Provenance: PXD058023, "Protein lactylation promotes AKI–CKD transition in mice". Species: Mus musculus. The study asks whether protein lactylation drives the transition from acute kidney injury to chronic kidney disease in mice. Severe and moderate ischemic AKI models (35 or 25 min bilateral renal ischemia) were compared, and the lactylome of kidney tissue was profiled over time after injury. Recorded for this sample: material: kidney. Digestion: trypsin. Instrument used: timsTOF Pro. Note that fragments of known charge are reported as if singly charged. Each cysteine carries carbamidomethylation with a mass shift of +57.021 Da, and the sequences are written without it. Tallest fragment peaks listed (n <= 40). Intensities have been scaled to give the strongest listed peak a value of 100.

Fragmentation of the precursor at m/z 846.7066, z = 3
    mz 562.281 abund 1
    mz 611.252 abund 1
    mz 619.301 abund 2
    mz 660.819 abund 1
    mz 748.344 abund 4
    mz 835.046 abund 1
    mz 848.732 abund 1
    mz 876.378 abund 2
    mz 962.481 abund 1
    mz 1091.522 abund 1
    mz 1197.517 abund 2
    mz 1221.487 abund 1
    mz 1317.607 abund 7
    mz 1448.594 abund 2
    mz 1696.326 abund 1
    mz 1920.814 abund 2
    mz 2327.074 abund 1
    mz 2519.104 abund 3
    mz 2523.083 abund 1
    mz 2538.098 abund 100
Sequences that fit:
#1 LKECEDTSEEPEEK[+86.0368]EGTQGEK, 40%
Marked peaks: 562.281 is y5, 611.252 is b10^2, 619.301 is y6, 748.344 is y7, 876.378 is b7, 962.481 is y8, 1091.522 is y9, 1221.487 is b10, 1317.607 is y11, 2538.098 is precursor